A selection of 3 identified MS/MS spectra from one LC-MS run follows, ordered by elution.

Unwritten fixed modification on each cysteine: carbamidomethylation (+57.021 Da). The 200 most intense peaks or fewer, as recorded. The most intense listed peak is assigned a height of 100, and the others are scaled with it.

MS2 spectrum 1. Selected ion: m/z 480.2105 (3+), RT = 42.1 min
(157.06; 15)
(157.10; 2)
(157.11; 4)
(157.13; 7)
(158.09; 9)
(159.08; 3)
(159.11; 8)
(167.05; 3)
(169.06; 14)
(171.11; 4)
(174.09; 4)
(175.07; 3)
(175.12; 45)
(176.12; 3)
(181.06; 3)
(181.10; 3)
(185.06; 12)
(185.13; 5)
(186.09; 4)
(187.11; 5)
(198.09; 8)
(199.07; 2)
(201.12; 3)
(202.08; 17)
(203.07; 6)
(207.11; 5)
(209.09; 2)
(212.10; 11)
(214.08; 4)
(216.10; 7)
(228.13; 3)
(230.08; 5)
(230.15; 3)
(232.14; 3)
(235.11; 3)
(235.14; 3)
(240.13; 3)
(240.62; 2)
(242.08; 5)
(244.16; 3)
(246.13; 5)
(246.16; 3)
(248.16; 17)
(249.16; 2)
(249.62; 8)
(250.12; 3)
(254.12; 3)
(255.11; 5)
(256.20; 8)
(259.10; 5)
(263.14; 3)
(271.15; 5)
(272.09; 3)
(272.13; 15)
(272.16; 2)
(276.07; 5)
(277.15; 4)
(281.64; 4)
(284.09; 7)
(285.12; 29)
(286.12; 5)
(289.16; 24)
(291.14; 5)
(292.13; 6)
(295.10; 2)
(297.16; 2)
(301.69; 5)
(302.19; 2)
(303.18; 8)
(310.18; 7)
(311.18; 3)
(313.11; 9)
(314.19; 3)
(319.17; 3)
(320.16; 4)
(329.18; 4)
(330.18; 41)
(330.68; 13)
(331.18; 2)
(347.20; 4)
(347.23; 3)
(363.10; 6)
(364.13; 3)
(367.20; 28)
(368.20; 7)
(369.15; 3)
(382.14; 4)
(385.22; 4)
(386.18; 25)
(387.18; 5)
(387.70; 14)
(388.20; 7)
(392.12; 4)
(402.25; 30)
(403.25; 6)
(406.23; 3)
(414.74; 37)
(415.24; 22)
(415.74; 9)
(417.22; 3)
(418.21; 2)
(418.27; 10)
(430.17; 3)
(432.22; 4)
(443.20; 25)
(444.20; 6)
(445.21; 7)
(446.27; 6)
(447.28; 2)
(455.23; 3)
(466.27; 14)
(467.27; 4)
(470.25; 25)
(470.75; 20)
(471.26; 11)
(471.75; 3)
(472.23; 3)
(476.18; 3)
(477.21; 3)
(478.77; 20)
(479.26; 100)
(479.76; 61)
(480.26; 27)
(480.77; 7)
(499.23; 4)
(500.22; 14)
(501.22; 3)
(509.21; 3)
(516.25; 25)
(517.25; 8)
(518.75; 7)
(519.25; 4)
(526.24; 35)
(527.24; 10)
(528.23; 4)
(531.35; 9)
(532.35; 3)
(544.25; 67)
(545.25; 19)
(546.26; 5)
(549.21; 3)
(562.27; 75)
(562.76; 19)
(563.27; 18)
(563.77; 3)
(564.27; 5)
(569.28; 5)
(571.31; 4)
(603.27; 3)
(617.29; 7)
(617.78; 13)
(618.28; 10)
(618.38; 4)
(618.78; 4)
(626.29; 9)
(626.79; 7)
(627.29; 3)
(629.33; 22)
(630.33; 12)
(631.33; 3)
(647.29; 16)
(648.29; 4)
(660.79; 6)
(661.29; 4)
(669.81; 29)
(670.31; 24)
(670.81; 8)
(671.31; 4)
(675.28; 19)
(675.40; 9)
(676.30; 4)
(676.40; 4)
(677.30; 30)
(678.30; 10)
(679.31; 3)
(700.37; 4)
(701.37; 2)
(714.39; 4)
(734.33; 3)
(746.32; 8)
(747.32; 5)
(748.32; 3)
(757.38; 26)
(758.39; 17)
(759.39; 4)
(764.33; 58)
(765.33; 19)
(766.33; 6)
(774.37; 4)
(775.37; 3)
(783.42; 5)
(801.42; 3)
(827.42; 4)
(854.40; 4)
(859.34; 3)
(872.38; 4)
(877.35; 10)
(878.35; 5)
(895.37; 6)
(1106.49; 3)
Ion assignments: y1 (175.12), y2 (289.16), y3 (402.25), y4 (562.27), y4^2 (281.64), y5 (677.30), y6 (764.33), y7 (895.37), b2 (271.15), b3 (386.18), b4 (443.20), b5 (544.25), b6 (675.28), b8 (877.35), y1-H2O (157.11), y1-NH3 (158.09), y2-NH3 (272.13), y3-NH3 (385.22), y6-H2O (746.32), b2-NH3 (254.12), b3-NH3 (369.15), b5-H2O (526.24), b8-H2O (859.34), b8-H2O^2 (430.17), a5 (516.25), a6 (647.29), internal-SDC (363.10), internal-SDCL (476.18), y1 isotope (176.12), b3 isotope (387.18), y3 isotope (403.25), b4 isotope (444.20), a5 isotope (517.25), b5-H2O isotope (527.24), b5 isotope (545.25), b5 2nd isotope (546.26), y4 isotope (563.27), y4 2nd isotope (564.27), a6 isotope (648.29), y5 isotope (678.30), y5 2nd isotope (679.31), y6 isotope (765.33), b8 isotope (878.35)
Interpretation: RNDGTMSDCLNR (very high)
Share of listed intensity explained: 35%
Backbone bonds with an ion: 10 of 11
Another precursor seems to contribute: SNGAYVGYK/2 at m/z 479.73, with b2 (202.08), b3 (259.10), y2 (310.18), y3 (367.20), y4 (466.27), y5 (629.33), y6 (700.37), y7 (757.38)

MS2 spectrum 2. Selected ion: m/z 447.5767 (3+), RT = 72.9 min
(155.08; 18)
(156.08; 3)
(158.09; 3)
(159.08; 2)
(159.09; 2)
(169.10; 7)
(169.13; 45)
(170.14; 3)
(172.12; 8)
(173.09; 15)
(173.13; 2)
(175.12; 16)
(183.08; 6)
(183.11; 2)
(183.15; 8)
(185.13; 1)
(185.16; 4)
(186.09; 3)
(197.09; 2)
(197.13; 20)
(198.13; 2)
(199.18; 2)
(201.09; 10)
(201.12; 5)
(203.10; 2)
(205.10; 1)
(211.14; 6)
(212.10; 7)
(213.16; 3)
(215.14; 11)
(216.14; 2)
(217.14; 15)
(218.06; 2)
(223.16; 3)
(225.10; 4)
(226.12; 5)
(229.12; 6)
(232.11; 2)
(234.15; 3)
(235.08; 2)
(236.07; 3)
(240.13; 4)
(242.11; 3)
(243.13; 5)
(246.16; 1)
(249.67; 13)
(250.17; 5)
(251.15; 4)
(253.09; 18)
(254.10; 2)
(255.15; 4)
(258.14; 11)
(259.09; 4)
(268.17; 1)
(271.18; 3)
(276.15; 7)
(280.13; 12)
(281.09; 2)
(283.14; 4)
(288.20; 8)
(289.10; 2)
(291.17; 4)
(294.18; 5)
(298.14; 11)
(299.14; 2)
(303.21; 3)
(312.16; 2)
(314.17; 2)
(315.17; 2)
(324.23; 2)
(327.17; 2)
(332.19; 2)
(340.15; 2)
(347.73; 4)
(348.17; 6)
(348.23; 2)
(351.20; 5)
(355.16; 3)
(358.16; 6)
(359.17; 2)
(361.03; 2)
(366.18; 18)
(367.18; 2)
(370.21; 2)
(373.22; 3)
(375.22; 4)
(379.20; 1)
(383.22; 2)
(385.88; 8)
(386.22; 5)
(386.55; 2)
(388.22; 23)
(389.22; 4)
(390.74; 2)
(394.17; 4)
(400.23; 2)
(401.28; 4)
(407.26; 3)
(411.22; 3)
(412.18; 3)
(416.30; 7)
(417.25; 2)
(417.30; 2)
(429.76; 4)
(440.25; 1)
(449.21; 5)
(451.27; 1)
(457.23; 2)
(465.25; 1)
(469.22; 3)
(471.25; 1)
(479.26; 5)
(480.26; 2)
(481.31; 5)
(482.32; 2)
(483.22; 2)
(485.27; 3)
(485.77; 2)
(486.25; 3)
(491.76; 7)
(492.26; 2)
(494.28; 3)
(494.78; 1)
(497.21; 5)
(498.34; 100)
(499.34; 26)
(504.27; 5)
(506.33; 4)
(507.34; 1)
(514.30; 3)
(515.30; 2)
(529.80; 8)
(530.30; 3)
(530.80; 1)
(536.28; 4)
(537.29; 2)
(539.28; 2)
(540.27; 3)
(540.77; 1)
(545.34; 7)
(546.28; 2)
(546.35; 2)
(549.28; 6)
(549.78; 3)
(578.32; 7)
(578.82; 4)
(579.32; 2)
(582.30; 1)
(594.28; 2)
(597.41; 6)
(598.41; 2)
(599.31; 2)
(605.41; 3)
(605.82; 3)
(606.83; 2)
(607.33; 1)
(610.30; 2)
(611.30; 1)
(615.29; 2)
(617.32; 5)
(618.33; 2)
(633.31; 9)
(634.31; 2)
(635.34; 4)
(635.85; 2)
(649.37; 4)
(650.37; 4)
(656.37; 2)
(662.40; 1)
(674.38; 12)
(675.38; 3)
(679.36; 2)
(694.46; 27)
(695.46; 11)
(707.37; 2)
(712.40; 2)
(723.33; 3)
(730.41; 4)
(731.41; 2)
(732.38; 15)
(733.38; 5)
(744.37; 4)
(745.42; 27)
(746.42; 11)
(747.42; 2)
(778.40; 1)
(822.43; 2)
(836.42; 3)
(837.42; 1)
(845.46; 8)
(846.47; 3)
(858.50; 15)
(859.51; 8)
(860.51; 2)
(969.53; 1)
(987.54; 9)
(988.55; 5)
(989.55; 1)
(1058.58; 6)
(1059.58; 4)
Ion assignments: y2 (303.21), y3 (416.30), y4 (545.34), y5 (674.38), y6 (745.42), y6^2 (373.22), y7 (858.50), y7^2 (429.76), y8 (987.54), y8^2 (494.28), y9 (1058.58), y9^2 (529.80), y10^2 (578.32), y10^3 (385.88), y11^2 (606.83), y12^2 (635.34), b3 (186.09), b4 (283.14), b6 (483.22), y5-H2O (656.37), y8-H2O (969.53), y8-H2O^2 (485.27), a3 (158.09), a4 (255.15), y10^3 isotope (386.22), y10^3 2nd isotope (386.55), y3 isotope (417.30), y8-H2O^2 isotope (485.77), y8^2 isotope (494.78), y9^2 isotope (530.30), y9^2 2nd isotope (530.80), y4 isotope (546.35), y10^2 isotope (578.82), y11^2 isotope (607.33), y12^2 isotope (635.85), y5 isotope (675.38), y6 isotope (746.42), y6 2nd isotope (747.42), y7 isotope (859.51), y7 2nd isotope (860.51), y8 isotope (988.55), y8 2nd isotope (989.55), y9 isotope (1059.58)
Interpretation: AGGPAEIAEELRK (very high)
Share of listed intensity explained: 20%
Backbone bonds with an ion: 11 of 12

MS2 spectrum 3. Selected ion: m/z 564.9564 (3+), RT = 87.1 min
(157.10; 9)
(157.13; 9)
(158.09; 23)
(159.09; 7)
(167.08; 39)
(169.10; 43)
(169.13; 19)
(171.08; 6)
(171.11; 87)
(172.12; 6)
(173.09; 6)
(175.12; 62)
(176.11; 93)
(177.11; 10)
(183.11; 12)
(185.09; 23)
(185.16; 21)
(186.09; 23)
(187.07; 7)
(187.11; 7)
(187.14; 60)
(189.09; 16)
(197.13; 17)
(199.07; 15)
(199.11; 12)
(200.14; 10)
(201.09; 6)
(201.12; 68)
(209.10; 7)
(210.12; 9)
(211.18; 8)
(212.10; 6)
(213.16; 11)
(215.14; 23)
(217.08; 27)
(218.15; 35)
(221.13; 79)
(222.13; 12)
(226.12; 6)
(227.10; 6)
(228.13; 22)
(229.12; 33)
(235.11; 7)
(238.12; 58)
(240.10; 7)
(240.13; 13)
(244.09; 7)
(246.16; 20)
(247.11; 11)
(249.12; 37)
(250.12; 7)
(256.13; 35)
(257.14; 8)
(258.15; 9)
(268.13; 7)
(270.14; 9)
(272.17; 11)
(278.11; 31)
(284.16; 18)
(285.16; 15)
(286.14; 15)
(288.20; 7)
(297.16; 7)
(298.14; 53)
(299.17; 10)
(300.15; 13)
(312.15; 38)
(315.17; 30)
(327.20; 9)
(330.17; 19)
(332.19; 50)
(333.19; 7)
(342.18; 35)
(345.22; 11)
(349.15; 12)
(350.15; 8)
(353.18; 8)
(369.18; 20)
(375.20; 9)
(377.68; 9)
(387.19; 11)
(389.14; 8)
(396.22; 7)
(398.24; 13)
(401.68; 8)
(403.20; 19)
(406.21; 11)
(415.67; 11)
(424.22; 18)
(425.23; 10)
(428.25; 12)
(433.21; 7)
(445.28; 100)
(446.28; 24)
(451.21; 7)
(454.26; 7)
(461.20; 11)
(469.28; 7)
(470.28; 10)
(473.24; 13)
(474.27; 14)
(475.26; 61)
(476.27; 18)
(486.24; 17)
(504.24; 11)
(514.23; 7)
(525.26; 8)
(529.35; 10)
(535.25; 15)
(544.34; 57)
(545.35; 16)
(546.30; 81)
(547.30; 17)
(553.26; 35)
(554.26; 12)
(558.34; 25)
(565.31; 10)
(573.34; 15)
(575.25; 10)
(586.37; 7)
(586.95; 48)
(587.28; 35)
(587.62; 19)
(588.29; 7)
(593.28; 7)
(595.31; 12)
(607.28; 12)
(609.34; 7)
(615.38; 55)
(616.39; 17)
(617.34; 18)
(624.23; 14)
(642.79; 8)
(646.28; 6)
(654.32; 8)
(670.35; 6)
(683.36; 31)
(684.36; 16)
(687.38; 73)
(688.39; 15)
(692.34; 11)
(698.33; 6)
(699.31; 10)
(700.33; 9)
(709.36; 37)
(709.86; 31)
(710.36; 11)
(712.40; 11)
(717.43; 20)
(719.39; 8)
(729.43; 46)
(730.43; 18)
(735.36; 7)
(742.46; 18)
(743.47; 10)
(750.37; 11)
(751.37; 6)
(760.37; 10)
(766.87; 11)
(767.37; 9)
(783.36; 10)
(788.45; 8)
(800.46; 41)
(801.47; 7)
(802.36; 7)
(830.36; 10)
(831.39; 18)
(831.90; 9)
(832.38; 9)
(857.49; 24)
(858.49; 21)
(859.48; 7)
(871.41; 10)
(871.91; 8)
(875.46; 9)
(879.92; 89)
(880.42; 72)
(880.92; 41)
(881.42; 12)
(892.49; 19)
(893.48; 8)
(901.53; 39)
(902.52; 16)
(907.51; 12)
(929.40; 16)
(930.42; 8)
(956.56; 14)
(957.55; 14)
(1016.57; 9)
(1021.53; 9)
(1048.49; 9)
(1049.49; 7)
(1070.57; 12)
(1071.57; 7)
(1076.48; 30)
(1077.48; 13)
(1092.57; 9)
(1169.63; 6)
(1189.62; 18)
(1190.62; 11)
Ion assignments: y2 (218.15), y3 (332.19), y4 (445.28), y5 (544.34), y6 (615.38), y7 (729.43), y8 (892.49), y9 (1021.53), y10 (1092.57), y11 (1189.62), y11^2 (595.31), b2 (249.12), b4 (433.21), b5 (504.24), y2-H2O (200.14), y2-NH3 (201.12), y3-NH3 (315.17), y4-NH3 (428.25), y7-NH3 (712.40), y8-NH3 (875.46), b5-H2O (486.24), b8-H2O (783.36), a2 (221.13), internal-PSA-H2O (238.12), internal-APA (240.13), internal-PSA (256.13), internal-PAE (298.14), internal-LNA (299.17), internal-VLN (327.20), internal-YNA (349.15), internal-PSAP (353.18), internal-APAE (369.18), internal-NAVL (398.24), internal-PSAPA (424.22), internal-PAEY (461.20), internal-PSAPAE (553.26), internal-PAEYNA (646.28), a2 isotope (222.13), b2 isotope (250.12), y3 isotope (333.19), y4 isotope (446.28), y5 isotope (545.35), internal-PSAPAE isotope (554.26), y6 isotope (616.39), y7 isotope (730.43), y11 isotope (1190.62)
Interpretation: FTPSAPAEYNAVLNAK (very high)
Share of listed intensity explained: 29%
Backbone bonds with an ion: 12 of 15
Another precursor seems to contribute: GLDTLPEDSRNMVFHAGTAAR/4 at m/z 565.28, with b2 (171.11), y1 (175.12), y2 (246.16), b3 (286.14), b4 (387.19), y5 (475.26), y6 (546.30), y7 (683.36)

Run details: The study's record names Alteromonas macleodii and Ruegeria pomeroyi DSS-3. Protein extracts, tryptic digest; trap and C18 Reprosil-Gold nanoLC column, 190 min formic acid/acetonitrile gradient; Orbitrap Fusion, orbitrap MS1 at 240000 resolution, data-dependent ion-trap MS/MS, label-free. The digestion used trypsin. Data acquired on Orbitrap Fusion.